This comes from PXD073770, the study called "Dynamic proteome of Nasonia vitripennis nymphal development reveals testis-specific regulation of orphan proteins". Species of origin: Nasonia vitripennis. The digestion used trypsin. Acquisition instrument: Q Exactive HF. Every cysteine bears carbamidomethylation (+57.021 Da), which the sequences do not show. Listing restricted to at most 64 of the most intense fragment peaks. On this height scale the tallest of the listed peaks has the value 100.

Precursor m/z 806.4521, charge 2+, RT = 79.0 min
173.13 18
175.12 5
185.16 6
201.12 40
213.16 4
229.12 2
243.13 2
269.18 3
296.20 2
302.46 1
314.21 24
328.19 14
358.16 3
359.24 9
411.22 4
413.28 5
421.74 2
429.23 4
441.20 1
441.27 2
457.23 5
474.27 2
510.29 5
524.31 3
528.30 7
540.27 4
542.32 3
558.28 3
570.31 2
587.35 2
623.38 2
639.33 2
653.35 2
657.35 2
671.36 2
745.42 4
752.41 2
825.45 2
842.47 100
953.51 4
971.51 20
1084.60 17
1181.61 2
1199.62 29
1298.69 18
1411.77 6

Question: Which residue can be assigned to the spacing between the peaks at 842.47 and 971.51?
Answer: A residue mass of 129.04, that of glutamate (E), matches the observed gap of 129.04.

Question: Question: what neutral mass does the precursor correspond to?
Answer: 1610.890 Da, the result of (m/z minus 1.00728) times 2.

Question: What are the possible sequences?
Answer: {"TVIVDLEPGTIDAIR": "high"}

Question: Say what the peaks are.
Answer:
m/z 175.12: y1
m/z 359.24: y3
m/z 474.27: y4
m/z 587.35: y5
m/z 745.42: y7
m/z 842.47: y8
m/z 421.74: y8++
m/z 971.51: y9
m/z 1084.60: y10
m/z 1199.62: y11
m/z 1298.69: y12
m/z 1411.77: y13
m/z 201.12: b2
m/z 314.21: b3
m/z 413.28: b4
m/z 528.30: b5
m/z 825.45: y8-NH3
m/z 953.51: y9-H2O
m/z 1181.61: y11-H2O
m/z 296.20: b3-H2O
m/z 510.29: b5-H2O
m/z 623.38: b6-H2O
m/z 752.41: b7-H2O
m/z 173.13: a2
m/z 185.16: internal-VI-CO
m/z 213.16: internal-VI
m/z 229.12: internal-DL
m/z 243.13: internal-LE
m/z 328.19: internal-IVD
m/z 358.16: internal-DLE
m/z 441.27: internal-IVDL
m/z 457.23: internal-VDLE

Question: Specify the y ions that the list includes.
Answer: y1, y3, y4, y5, y7, y8, y9, y10, y11, y12 and y13.